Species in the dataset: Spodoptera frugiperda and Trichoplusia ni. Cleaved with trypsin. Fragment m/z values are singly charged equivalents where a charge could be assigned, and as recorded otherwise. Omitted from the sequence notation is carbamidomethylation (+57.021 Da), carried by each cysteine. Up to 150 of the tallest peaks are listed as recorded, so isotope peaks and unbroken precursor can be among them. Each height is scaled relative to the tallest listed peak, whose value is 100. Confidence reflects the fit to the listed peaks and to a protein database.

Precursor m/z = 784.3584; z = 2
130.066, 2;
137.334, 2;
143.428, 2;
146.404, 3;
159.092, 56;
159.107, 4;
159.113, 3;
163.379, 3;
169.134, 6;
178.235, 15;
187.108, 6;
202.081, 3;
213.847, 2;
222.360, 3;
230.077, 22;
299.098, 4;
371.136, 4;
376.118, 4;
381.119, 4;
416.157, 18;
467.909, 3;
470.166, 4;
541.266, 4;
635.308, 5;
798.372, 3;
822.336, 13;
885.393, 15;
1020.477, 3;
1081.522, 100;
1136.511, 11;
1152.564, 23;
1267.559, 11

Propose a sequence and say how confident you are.
DNWAPVSYMEDLK
Confidence: 99%

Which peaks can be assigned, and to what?
1081.522 is y9 | 159.092 is W immonium | 1152.564 is y10 | 230.077 is b2 | 416.157 is b3 | 187.108 is int VS | 635.308 is y5 | 541.266 is y9 2+ | 376.118 is int MED | 470.166 is b4-NH3 | 159.113 is int VS-CO | 798.372 is y6 | 202.081 is a2

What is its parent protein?
Lipid droplet-associated hydrolase (LOC113501875, A0A7E5WE82, Trichoplusia ni), residues 257 to 269.